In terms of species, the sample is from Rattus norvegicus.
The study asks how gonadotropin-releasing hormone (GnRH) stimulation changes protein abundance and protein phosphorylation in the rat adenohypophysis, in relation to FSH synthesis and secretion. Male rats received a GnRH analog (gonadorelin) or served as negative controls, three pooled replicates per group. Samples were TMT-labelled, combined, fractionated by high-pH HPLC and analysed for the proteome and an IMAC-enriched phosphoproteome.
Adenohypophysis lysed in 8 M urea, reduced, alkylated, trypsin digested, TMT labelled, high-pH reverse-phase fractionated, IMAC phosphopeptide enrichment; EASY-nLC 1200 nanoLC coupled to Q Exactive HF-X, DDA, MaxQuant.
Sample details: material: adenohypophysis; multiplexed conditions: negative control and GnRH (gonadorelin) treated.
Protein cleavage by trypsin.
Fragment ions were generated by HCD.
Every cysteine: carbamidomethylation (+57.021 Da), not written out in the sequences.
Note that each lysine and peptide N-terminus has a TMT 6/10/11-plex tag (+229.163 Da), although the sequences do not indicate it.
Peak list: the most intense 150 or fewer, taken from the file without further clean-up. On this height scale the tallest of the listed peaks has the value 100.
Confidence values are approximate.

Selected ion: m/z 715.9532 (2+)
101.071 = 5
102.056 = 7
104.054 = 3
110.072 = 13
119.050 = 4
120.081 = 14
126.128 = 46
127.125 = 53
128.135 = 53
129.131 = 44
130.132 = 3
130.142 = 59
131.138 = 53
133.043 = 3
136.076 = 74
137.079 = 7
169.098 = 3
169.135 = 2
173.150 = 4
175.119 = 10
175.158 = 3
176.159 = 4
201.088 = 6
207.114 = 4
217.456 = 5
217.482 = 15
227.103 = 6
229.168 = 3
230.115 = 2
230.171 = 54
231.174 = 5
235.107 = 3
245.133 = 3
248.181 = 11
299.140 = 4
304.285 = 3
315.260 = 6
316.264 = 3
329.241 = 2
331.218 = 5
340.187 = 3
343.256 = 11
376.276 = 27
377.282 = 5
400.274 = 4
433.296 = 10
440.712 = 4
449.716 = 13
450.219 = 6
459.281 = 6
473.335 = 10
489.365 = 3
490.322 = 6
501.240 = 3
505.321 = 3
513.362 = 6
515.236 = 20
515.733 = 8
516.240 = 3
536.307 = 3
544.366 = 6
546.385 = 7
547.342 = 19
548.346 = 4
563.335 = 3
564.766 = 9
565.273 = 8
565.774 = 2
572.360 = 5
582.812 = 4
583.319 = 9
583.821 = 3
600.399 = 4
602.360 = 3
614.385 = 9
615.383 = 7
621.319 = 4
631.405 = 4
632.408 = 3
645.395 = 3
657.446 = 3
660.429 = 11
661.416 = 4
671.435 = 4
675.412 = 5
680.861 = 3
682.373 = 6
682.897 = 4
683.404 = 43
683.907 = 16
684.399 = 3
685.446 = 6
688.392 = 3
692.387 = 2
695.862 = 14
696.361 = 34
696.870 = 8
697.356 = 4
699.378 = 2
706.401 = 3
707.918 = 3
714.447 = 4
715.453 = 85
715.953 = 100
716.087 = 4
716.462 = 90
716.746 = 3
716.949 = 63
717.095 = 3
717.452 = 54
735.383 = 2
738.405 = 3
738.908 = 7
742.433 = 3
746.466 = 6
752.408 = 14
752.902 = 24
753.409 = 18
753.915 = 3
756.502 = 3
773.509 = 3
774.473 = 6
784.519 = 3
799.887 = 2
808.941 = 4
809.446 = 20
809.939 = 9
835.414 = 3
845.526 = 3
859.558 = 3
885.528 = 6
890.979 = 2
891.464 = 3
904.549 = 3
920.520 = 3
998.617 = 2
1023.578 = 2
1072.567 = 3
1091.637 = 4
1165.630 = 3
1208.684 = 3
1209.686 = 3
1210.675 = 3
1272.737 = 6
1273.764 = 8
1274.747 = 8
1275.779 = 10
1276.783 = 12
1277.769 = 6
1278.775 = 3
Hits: {"TQLLAELGK": "90%"}
Theoretical neutral mass: 1429.8910 Da | Bonds covered: 8 of 8 | Protein's organism: Rattus norvegicus | Order not fixed by the main ion series: none
Annotation: Imm-Q at 101.071, Imm-E at 102.056, reporter at 126.128, reporter at 127.125, reporter at 128.135, reporter at 129.131, reporter at 130.132, reporter at 130.142, reporter at 131.138, cleaved tag at 230.171, cleaved tag M+1 at 231.174, b1+ at 331.218, y1+ at 376.276, y1+ M+1 at 377.282, y2+ at 433.296, b2+ at 459.281, a3+ at 544.366, y3+ at 546.385, b3+ at 572.360, y4+ at 675.412, b4+ at 685.446, parent++ at 715.953, y5+ at 746.466, y6+ at 859.558, b6+ at 885.528, b7+ at 998.617